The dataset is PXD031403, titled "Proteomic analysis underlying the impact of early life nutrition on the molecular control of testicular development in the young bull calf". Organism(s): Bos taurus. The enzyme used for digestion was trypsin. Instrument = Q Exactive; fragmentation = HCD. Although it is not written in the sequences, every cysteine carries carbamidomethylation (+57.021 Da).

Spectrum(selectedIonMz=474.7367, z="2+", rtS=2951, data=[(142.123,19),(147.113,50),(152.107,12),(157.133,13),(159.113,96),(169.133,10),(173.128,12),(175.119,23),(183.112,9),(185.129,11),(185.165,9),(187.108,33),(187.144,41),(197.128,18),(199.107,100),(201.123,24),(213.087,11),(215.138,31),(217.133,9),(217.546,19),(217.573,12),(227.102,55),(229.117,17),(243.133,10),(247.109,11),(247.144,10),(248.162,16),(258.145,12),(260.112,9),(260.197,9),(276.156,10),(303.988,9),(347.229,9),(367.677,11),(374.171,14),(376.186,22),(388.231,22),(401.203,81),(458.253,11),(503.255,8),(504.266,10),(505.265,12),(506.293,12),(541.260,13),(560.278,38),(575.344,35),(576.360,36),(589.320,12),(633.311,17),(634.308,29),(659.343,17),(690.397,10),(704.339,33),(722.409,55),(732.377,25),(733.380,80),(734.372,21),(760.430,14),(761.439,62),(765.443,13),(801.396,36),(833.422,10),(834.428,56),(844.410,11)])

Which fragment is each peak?
y1 +K at 147.113; y2 +E at 276.156; y5 +LEA at 589.320; y6 +D at 704.339; y7 +P at 801.396; y7(2+) at 401.203; y2-H2O at 258.145; a2 at 217.133

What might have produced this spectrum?
FPDLEAEK (prob. 99%)

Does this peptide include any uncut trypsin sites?
No site was missed.

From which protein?
Coiled-coil domain-containing protein 25 (CCDC25, Q3SZX8), residues 141 to 148.

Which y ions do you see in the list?
y1, y2, y5, y6 and y7.

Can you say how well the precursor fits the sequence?
The mass error is -1.2 ppm, as the calculated m/z is 474.7373.